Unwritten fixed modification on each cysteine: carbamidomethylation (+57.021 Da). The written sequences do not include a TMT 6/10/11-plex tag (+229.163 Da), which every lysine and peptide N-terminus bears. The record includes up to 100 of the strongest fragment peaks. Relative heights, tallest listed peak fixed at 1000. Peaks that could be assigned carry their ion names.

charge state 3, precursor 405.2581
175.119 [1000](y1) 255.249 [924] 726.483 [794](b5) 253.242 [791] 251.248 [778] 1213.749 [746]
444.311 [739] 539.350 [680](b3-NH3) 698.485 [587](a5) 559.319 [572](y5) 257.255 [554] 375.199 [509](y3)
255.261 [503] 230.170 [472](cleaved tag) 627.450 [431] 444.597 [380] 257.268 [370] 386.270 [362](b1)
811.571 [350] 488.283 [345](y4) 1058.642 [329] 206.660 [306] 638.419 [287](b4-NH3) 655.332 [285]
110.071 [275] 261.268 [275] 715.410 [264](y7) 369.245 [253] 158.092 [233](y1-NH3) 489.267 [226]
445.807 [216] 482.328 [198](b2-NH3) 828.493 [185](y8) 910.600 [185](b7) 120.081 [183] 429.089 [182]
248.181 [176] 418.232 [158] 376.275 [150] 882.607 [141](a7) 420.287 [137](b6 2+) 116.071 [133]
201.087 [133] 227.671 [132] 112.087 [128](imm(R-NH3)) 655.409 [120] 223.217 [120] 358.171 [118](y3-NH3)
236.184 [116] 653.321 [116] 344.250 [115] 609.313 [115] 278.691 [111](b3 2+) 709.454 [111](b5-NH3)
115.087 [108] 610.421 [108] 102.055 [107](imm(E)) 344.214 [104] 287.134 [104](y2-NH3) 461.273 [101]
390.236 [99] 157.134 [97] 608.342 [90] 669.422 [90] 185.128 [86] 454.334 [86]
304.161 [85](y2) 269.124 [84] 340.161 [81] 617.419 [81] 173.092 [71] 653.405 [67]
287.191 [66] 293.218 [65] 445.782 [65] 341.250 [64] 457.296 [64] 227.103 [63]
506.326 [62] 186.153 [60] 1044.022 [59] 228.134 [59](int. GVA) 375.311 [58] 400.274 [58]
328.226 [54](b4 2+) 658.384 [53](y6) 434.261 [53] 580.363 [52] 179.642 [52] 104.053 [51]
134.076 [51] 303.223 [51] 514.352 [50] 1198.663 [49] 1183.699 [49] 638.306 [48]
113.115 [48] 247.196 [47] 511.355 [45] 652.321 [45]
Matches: {"RIGVAIAER": 0.99}
Elemental formula: C50[13C]4H97N16[15N]O14
Calculated mass: 1212.7505 Da
Precursor mass error: +1.6 ppm
Matched intensity: 37%
Source protein: Glyoxylate reductase/hydroxypyruvate reductase (A0A3Q2GP95)
Organism: Cyprinodon variegatus
Neutral mass: 1212.752 Da
Specificity: one end was not made by the enzyme
Residues the ladder does not order: none

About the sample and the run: The material is from Cyprinodon variegatus. Sample details: run type: fraction series; material: liver; sex: male; TMT mix: 5 ethinyl estradiol 100 ng/L pools and 5 solvent control (DMSO) pools; time: 7 days exposure. Digested with trypsin. The data come from LTQ Orbitrap Elite.